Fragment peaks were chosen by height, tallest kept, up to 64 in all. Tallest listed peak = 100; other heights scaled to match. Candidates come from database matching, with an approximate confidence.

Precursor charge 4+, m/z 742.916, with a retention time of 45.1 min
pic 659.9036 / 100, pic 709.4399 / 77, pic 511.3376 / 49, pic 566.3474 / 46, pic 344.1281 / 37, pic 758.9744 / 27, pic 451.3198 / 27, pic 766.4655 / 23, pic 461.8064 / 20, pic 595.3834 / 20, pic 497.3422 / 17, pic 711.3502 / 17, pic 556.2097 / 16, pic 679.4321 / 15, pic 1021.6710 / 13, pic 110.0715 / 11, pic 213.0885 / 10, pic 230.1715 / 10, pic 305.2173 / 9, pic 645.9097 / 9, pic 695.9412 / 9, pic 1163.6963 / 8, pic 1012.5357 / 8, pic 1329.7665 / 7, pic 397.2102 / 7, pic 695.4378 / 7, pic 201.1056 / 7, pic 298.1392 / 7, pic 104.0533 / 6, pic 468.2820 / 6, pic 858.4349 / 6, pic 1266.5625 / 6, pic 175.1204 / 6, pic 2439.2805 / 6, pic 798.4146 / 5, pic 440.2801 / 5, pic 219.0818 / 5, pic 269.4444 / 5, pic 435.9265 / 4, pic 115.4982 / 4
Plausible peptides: {"[+304.2071]-K[+304.2071]GQVPAEVVPDPMDMSLDK[+304.2071]": "99%"}
Matched intensity: 77%; Bond coverage: 11 of 18; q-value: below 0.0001; Source protein: CAP-Gly domain-containing linker protein 3 (Clip3, B9EHT4); Position in protein: 230-248; Taxon: Mus musculus; Neutral mass: 2967.635 Da; Residues the ladder does not order: K1-Q3, P5-A6, P10-M13, D14-M15
Identified fragments:
imm(M): 104.0533
internal-PD: 213.0885
internal-MS: 219.0818
internal-PAE: 298.1392
whole tag: 305.2173
internal-DPM: 344.1281
internal-VPAE: 397.2102
y1: 451.3198
b3²⁺: 461.8064
b4²⁺: 511.3376
internal-PDPMD: 556.2097
y2: 566.3474
b6²⁺: 595.3834
b7²⁺: 659.9036
y3: 679.4321
b8²⁺: 709.4399
b9²⁺: 758.9744
y4: 766.4655
y6: 1012.5357
b4: 1021.6710

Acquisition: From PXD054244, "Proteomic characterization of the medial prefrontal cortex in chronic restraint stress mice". Sampled organism(s): Mus musculus. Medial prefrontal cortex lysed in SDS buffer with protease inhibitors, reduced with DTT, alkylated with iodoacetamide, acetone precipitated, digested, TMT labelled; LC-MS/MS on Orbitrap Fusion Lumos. Sample details: material: medial prefrontal cortex. Digest: trypsin. The instrument was Orbitrap Fusion Lumos.